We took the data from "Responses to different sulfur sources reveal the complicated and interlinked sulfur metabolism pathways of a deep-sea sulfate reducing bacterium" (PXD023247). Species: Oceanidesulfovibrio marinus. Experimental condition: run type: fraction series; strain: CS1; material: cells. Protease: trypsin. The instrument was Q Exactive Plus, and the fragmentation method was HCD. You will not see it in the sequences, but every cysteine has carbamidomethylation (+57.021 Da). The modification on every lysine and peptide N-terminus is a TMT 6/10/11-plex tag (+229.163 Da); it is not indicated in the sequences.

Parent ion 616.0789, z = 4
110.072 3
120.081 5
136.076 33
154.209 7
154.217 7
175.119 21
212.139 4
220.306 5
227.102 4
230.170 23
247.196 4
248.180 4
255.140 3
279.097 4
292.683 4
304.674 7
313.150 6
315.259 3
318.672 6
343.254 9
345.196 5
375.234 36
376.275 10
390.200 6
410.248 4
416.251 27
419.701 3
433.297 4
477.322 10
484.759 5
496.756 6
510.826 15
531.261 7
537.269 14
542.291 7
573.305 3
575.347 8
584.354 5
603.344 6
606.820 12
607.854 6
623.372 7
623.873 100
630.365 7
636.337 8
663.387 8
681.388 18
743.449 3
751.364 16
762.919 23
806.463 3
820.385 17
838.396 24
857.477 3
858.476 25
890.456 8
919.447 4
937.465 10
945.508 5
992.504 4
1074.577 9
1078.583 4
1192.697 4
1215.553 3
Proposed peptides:
- CFVN(deam)SVYDPEKGETK (0.99)
PTMs: deamidation on N4
Molecular formula: C101[13C]12H176N21[15N]3O34S
Error: +2.0 ppm
Explained intensity: 58%
Cleavages seen: 13 of 14
Species: Oceanidesulfovibrio marinus
Observed mass: 2460.286 Da
Order taken from the database: G12-E13
Explained peaks: 120.081 (imm F); 136.076 (imm Y); 227.102 (int PE); 230.170 (tag ion); 279.097 (int YD); 376.275 (y1); 390.200 (b1); 416.251 (y7+++); 477.322 (y2); 510.826 (y5++); 537.269 (b2); 575.347 (y6++); 623.873 (y7++); 636.337 (b3); 663.387 (y4); 681.388 (y8++); 751.364 (b4); 762.919 (y9++); 820.385 (b5-H2O); 838.396 (b5); 919.447 (b6-H2O); 937.465 (b6); 1215.553 (b8)